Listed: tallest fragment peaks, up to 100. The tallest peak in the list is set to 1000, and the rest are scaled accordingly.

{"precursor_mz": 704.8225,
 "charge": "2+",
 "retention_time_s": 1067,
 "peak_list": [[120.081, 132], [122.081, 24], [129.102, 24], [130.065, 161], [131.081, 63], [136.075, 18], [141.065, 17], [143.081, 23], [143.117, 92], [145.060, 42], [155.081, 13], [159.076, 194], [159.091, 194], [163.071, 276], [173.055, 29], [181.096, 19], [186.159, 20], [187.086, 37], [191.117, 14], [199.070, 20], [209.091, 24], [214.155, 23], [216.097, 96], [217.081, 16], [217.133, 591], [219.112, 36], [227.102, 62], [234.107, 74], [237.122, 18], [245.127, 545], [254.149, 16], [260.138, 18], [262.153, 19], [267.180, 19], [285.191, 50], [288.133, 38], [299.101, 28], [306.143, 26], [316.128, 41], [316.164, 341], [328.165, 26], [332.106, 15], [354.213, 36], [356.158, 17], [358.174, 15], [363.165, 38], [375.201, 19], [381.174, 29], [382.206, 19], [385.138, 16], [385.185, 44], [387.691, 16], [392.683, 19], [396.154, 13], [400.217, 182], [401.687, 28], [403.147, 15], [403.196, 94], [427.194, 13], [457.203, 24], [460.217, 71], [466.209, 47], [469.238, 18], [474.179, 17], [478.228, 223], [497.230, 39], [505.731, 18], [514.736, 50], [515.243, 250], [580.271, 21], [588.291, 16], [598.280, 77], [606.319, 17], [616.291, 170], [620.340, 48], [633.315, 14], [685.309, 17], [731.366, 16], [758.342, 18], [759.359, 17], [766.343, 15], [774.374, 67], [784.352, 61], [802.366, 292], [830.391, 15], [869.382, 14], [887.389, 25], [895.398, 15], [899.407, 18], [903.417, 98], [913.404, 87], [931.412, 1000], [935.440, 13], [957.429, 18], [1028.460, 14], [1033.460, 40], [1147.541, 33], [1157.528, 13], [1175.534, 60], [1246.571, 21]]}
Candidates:
1) KAADETWEPFASG, probability 0.98
Modifications: none | Chemical formula: C63H89N15O22 | Theoretical neutral mass: 1407.6307 Da | Precursor error: -0.2 ppm | Intensity explained: 80% | Backbone bonds with an ion: 7 of 12 | Organism: Bos taurus | Observed mass: 1407.630 Da | Stretches of unproven order: K1-E5, S12-G13
Peak annotations: Imm-F at 120.081, internal-AS-CO at 131.081, internal-AS-H2O at 141.065, internal-AA at 143.081, y2-H2O+ at 145.060, internal-AS at 159.076, Imm-W at 159.091, y2+ at 163.071, internal-FA-CO at 191.117, internal-EP-H2O at 209.091, y3-H2O+ at 216.097, internal-PF-CO at 217.133, internal-FA at 219.112, internal-EP at 227.102, y3+ at 234.107, internal-PF at 245.127, b3-NH3+ at 254.149, internal-TW-CO at 260.138, internal-TW at 288.133, internal-FAS at 306.143, internal-WE at 316.128, internal-PFA at 316.164, y4-H2O+ at 363.165, y4+ at 381.174, b7-H2O++ at 392.683, b7++ at 401.687, internal-PFAS at 403.196, b8-H2O++ at 457.203, y5-H2O+ at 460.217, b8++ at 466.209, y5+ at 478.228, b5-H2O+ at 497.230, b9-H2O++ at 505.731, b9++ at 514.736, b5+ at 515.243, b6-H2O+ at 598.280, b6+ at 616.291, a7+ at 774.374, b7-H2O+ at 784.352, b7+ at 802.366, a8+ at 903.417, b8-H2O+ at 913.404, b8+ at 931.412, b9+ at 1028.460, a10+ at 1147.541, b10-H2O+ at 1157.528, b10+ at 1175.534, b11+ at 1246.571

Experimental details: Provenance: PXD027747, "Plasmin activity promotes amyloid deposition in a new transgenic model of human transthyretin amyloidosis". This sample is of Mus musculus origin. The sample was digested using trypsin. Fragment spectra were generated by HCD and measured on Q Exactive.